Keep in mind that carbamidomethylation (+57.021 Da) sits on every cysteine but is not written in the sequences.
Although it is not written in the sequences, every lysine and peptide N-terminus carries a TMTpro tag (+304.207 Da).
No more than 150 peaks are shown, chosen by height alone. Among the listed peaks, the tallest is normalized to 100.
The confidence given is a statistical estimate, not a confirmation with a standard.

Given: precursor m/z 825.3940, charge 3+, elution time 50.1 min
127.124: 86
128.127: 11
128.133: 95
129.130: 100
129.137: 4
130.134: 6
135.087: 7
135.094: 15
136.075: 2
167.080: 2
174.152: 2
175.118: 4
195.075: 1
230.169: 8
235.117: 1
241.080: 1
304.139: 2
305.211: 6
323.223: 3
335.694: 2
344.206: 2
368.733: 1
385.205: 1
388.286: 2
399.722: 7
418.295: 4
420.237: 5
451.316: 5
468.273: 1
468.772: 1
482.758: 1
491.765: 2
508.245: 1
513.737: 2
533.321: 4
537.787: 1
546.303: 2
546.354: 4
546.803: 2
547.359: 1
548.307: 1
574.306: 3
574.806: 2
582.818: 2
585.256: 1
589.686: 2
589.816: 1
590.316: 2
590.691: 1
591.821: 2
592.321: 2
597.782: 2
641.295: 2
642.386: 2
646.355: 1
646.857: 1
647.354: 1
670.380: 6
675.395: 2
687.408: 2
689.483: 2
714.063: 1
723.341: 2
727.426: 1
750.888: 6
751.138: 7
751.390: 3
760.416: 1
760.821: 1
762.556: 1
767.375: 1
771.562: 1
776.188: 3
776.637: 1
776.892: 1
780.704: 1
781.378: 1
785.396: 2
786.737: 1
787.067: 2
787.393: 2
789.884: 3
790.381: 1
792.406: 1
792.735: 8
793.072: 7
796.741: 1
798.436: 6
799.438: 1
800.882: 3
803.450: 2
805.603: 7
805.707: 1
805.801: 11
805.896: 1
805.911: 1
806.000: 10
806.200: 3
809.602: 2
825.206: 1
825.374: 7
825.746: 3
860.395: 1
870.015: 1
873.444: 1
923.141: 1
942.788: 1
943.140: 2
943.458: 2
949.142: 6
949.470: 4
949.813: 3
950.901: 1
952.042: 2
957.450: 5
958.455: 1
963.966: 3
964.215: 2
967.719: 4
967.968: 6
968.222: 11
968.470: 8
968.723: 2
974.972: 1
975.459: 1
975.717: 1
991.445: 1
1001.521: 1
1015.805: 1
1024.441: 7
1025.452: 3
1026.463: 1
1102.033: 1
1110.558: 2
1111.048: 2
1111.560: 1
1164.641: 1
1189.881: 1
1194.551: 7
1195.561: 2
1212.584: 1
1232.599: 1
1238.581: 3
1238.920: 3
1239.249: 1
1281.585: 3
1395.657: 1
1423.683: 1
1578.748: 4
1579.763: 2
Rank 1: DLHQPSLSPAS[Phospho]PHSQGFER - near certain
Mods: phosphorylation on S11
Molecular formula: C98[13C]7H162N29[15N]2O36P
Theoretical neutral mass: 2473.1712 Da
Precursor mass error: -4.5 ppm
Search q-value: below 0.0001
Source protein: Oxysterol-binding protein-related protein 8 (OSBPL8, Q9BZF1)
Neutral mass: 2473.160 Da
Residues whose order the peaks leave open: P5-S6, P9-S11, S14-Q15, G16-E18
What each peak is: 129.130 reporter ion, 128.133 reporter ion, 127.124 reporter ion, 128.127 reporter ion, 792.735 prec-H3PO4+++, 793.072 prec-H3PO4+++ iso1, 1194.551 y11-H3PO4+, 399.722 b4++, 798.436 b4+, 130.134 reporter ion, 670.380 b3+, 305.211 whole tag, 957.450 y8+, 420.237 b1+, 175.118 y1+, 1578.748 y15-H3PO4+, 129.137 reporter ion, 533.321 b2+, 1281.585 y12-H3PO4+, 789.884 y15-H3PO4++, 582.818 b8-H2O++, 1195.561 y11-H3PO4+ iso1, 642.386 a3+, 592.321 b8++ iso1, 491.765 b6++, 641.295 y12-H3PO4++, 597.782 y11-H3PO4++, 723.341 y6+, 335.694 b3++, 591.821 b8++, 513.737 y9-H3PO4++, 1579.763 y15-H3PO4+ iso1, 958.455 y8+ iso1, 790.381 y15-H3PO4++ iso1, 975.459 b15-NH3++, 860.395 y7+, 508.245 y4+, 548.307 b7++, 799.438 b4+ iso1, 482.758 b6-H2O++, 385.205 int PSLS

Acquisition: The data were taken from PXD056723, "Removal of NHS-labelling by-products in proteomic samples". The study's record names Homo sapiens and Bos taurus. The sample: strain: Expi293; material: cell line tryptic peptides; treatment: pooled quench conditions; extract: phosphopeptide enriched (Zr IMAC); pooled channels: Tris, hydroxylamine, methylamine quench. Digestion of the proteins employed trypsin. Tandem mass spectra were obtained on Orbitrap Ascend by means of HCD fragmentation.